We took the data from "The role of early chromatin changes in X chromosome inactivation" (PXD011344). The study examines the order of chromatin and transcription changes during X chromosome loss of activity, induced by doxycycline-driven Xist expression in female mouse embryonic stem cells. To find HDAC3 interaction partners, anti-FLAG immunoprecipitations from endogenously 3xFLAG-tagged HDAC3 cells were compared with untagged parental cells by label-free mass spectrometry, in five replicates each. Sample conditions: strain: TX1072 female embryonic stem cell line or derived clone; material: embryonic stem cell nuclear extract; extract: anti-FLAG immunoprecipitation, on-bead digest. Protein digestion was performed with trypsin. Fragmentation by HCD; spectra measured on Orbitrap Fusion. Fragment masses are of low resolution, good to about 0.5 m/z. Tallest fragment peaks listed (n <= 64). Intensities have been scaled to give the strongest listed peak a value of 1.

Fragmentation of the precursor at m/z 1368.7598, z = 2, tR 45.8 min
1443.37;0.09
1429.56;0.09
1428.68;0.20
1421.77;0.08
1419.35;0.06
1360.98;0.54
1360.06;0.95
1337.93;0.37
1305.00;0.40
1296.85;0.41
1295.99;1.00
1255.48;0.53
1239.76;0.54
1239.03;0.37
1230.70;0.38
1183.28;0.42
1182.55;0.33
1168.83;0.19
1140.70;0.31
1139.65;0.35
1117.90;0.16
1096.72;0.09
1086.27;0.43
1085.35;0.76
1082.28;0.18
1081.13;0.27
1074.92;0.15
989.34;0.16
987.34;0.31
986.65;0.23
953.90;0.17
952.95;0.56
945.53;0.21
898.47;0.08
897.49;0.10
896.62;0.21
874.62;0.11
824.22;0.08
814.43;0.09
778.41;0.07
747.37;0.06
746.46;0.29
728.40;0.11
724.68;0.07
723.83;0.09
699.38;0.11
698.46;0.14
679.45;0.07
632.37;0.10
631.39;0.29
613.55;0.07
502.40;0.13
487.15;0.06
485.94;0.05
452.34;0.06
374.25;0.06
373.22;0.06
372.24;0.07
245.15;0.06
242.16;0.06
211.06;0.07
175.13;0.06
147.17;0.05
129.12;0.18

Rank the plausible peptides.
VKPLLQVTRQEEELQAKDEELLK
Assignment confidence: 99%

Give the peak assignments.
129.12: y1-H2O
147.17: y1
211.06: b2-NH3
242.16: y2-H2O
502.40: y4
613.55: y5-H2O
631.39: y5
632.37: y5 isotope
679.45: b6
728.40: y6-H2O
746.46: y6
747.37: y6 isotope
874.62: y7
896.62: b15 2+
945.53: y8
1182.55: b20 2+
1255.48: y21 2+
1295.99: b22 2+
1360.06: parent-H2O 2+
1421.77: b12

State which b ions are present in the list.
b6, b12, b15, b20 and b22.

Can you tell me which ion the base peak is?
mz=1295.99; ion=b22 2+; description=the first 22 residues (VKPLLQVTRQEEELQAKDEELL), charge 2+